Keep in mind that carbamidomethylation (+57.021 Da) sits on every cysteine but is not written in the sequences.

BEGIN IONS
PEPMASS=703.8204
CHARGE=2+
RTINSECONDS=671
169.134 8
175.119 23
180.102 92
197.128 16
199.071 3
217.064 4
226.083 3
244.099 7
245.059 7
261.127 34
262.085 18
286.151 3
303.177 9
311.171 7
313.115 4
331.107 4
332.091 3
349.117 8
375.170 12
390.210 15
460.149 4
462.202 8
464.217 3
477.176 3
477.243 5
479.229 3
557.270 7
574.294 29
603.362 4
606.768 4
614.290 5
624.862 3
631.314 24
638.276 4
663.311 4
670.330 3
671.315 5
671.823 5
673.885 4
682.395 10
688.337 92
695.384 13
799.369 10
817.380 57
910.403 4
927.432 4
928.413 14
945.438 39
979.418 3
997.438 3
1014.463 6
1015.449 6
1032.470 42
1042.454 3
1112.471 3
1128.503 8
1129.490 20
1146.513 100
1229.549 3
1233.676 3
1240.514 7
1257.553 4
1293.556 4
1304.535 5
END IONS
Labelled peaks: 175.12: y1 +R | 303.18: y2 +Q | 390.21: y3 +S | 477.24: y4 +S | 574.29: y5 +P | 631.31: y6 +G | 688.34: y7 +G | 817.38: y8 +E | 945.44: y9 +Q | 1032.47: y10 +S | 1146.51: y11 +N | 1293.56: y12 +M(ox) | 261.13: b2 +IM(ox) | 375.17: b3 +N | 462.20: b4 +S | 286.15: y2-NH3 | 557.27: y5-NH3 | 614.29: y6-NH3 | 670.33: y7-H2O | 671.32: y7-NH3 | 799.37: y8-H2O | 927.43: y9-H2O | 928.41: y9-NH3 | 464.22: y9-H2O++ | 1014.46: y10-H2O | 1015.45: y10-NH3 | 1128.50: y11-H2O | 1129.49: y11-NH3 | 1229.55: y12-CH4SO | 638.28: y12-H2O++ | 197.13: b2-CH4SO | 311.17: b3-CH4SO | 671.82: p-CH4SO++ | 262.09: internal-M(ox)N | 331.11: internal-M(ox)NS-H2O | 349.12: internal-M(ox)NS | 477.18: internal-M(ox)NSQ
Shortlist: {"IM(ox)NSQEGGPSSQR": "99%"}
Monoisotopic mass: 1405.6256 Da; Matched intensity: 75%; Bonds covered: 12 of 12; From protein: Ena/VASP-like protein (EVL, Q9UI08); Stretches of unproven order: none

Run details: Organism: Homo sapiens. Fragmented using HCD.